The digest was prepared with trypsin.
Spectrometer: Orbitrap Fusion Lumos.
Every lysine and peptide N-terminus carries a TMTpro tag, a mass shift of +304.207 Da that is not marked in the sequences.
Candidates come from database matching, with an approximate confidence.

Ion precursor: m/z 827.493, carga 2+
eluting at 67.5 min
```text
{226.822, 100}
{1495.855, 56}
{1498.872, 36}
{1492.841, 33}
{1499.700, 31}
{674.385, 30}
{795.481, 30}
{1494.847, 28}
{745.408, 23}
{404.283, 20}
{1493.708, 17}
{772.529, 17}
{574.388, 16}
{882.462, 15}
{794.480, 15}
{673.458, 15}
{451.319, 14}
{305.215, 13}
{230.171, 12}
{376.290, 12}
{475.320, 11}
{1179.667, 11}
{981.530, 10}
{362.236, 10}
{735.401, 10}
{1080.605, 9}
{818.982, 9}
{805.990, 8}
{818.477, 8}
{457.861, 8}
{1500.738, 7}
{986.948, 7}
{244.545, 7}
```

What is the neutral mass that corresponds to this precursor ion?
Mass (neutral) 1652.971 Da, computed as (m/z − 1.00728) × 2.

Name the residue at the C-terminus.
That is arginine (R).

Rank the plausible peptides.
GLVVVHPMTALGR, confident, 99%

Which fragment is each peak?
305.215	whole tag
362.236	b(1)
475.320	b(2)
574.388	b(3)
673.458	b(4)
745.408	y(7)
772.529	b(5)
818.982	parent-NH3++
882.462	y(8)
981.530	y(9)
1080.605	y(10)
1179.667	y(11)